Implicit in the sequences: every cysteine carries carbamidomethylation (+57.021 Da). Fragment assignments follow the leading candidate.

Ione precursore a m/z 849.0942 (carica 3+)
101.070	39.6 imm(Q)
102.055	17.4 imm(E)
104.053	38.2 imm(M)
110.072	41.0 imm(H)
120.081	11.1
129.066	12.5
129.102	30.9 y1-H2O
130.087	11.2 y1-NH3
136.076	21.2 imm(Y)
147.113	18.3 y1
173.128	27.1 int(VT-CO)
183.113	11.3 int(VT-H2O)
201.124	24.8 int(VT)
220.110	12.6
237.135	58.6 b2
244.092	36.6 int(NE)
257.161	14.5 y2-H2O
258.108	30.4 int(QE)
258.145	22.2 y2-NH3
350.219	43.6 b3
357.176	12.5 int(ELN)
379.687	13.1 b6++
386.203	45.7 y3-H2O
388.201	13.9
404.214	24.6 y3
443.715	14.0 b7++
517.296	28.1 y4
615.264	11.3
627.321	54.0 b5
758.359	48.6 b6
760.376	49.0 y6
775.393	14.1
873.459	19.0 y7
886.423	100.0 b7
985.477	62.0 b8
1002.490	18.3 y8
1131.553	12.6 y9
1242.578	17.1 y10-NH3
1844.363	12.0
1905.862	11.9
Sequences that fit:
1) VHLYNMQVTSLQEELNEIEQK (prob. 0.99)
PTMs: none
Elemental formula: C110H177N29O38S
Calculated mass: 2544.2530 Da
Bonds covered: 13 of 20
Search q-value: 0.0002
Protein: Uncharacterized protein (TPE_0577, S5ZYF6)
Position in protein: 79-99
Residues the ladder does not order: V1-H2, Y4-N5, T9-Q12, N16-E17, E19-Q20

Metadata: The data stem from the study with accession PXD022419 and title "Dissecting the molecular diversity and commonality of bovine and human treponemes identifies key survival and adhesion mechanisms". The sample: organism: Treponema pedis; material: cell pellet. Peptides were produced with trypsin as the protease. Spectra from Q Exactive.